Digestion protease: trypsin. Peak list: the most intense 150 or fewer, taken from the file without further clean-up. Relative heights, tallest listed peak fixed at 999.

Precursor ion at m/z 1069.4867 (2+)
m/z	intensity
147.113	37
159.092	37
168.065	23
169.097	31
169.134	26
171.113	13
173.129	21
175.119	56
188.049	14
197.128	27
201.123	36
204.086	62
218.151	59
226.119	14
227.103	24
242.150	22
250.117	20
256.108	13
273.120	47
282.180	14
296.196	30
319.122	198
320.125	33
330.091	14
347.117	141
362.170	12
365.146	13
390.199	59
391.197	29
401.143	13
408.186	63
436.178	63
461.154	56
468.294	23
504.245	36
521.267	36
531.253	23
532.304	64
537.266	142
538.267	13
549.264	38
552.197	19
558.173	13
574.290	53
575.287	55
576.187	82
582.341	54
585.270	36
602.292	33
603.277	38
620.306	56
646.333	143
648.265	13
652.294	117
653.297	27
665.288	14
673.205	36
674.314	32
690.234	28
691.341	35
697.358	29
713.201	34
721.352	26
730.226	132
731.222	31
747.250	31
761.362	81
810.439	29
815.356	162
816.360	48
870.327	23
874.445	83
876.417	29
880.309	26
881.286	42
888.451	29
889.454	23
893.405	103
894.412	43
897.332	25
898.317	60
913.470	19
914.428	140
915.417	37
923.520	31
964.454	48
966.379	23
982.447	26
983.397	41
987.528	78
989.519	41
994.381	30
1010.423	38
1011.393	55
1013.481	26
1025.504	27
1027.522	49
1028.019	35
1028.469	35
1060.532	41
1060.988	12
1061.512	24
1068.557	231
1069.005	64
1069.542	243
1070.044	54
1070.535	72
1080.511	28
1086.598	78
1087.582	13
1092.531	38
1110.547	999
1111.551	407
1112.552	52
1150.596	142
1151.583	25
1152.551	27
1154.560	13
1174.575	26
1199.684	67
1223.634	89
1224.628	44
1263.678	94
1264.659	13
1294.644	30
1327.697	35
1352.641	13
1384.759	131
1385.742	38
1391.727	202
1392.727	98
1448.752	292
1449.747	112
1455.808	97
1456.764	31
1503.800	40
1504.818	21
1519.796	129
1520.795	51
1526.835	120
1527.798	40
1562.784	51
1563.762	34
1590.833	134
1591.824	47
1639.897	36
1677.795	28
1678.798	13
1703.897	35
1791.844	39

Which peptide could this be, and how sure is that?
C(+57.02)WNDNGPAIPVVYDFGDAK
How sure: firm
Other contenders: -

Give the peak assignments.
y1 147.113 | immonium W 159.092 | int PA 169.097 | int PV-28 169.134 | int PV 197.128 | y2-17 201.123 | y2 218.151 | int GPA 226.119 | int PAI 282.180 | int PVV 296.196 | a2 319.122 | int DFG 320.125 | b2 347.117 | y4 390.199 | int NDNG 401.143 | b3 461.154 | y5 537.266 | y5 13C 538.267 | b4-18 558.173 | int PVVYD 574.290 | b4 576.187 | y6 652.294 | y6 13C 653.297 | b5-17 673.205 | b5 690.234 | int PVVYDF 721.352 | b6-17 730.226 | b6 747.250 | y7 815.356 | y7 13C 816.360 | b8-18 897.332 | b8-17 898.317 | y8 914.428 | b9-18 1010.423 | b9-17 1011.393 | y9 1013.481 | y10-18 1092.531 | y10 1110.547 | y10 13C 1111.551 | y10 13C2 1112.552 | y11 1223.634 | y11 13C 1224.628 | y13 1391.727 | y13 13C 1392.727 | y14 1448.752 | y14 13C 1449.747 | y15 1562.784 | y16 1677.795 | y16 13C 1678.798 | y17 1791.844

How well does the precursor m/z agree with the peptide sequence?
Calculation gives m/z 1069.4860, hence an error of +0.6 ppm.

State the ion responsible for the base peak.
For m/z 1110.547, the assignment is y10: the last 10 residues (PVVYDFGDAK), charge 1+.

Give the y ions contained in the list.
y1, y2, y4, y5, y6, y7, y8, y9, y10, y11, y13, y14, y15, y16 and y17.

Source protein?
Intelectin-2 (ITLN2, Q8WWU7, Homo sapiens), residues 211 to 229.